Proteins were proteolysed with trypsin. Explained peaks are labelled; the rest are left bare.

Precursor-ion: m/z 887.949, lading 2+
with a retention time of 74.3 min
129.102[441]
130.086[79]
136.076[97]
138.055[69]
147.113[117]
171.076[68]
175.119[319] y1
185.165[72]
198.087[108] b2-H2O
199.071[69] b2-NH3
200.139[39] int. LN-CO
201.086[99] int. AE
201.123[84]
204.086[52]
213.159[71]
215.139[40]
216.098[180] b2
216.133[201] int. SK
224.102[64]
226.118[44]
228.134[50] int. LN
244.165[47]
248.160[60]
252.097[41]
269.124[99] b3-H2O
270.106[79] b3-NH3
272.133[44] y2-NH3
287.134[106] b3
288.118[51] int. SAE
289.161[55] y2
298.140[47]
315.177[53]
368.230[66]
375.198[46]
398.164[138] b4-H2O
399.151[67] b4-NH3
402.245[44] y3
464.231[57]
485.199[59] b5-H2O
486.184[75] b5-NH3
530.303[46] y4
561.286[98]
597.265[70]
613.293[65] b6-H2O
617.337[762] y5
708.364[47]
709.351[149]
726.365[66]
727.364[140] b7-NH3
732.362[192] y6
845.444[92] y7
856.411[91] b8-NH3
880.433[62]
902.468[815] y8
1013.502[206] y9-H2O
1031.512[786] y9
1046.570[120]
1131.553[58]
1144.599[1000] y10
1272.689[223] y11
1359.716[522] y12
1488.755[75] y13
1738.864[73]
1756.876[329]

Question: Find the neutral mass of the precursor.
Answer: Taking the proton mass 1.00728 off the m/z and then multiplying by 2 gives 1773.883 Da.

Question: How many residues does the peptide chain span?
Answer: Residues: 16.

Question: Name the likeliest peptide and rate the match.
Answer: QSAESKLEGLDSQLNR - 0.99

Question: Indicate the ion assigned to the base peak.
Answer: The ion y10 accounts for m/z 1144.599: the last 10 residues (LEGLDSQLNR), charge 1+.

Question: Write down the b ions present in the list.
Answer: b2 and b3.